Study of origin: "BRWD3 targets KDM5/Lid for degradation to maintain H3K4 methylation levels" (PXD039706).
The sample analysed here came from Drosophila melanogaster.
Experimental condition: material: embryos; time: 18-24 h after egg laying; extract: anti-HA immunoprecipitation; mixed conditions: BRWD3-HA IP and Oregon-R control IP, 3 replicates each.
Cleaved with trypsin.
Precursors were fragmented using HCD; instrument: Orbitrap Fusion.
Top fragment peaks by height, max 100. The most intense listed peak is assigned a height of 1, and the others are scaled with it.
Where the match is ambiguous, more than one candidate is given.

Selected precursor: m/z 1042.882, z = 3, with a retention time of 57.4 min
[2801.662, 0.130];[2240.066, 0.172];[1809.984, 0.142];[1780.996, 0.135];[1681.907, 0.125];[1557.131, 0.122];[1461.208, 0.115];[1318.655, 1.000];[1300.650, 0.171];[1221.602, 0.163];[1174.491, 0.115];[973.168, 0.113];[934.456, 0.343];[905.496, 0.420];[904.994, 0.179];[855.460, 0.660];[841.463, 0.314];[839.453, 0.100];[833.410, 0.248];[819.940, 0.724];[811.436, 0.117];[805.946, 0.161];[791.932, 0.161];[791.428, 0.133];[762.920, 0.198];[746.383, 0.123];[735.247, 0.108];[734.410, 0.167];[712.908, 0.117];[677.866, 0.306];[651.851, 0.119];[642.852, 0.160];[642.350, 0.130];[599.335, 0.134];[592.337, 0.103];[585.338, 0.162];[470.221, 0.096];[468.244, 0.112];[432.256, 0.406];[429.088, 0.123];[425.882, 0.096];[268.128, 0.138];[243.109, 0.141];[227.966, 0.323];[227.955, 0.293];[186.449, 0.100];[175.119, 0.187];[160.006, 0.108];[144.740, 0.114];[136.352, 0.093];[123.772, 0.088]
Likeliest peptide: (+229.16)-K(+100.02)RPSNGNISALGGGAVPSTVTSAQDVASR (0.65)
Measured neutral mass: 3125.624 Da
Annotation: 1318.655 y13, 819.940 b14^2, 855.460 b15^2, 432.256 y4, 934.456 y9, 677.866 b10^2, 833.410 y8, 762.920 b12^2, 175.119 y1, 904.994 b16^2, 1300.650 y13-18, 734.410 b11^2, 1221.602 y12, 791.932 b13^2 M+1, 642.852 b9^2 M+1, 243.109 internal GGGA, 791.428 b13^2, 642.350 b9^2, 746.383 y7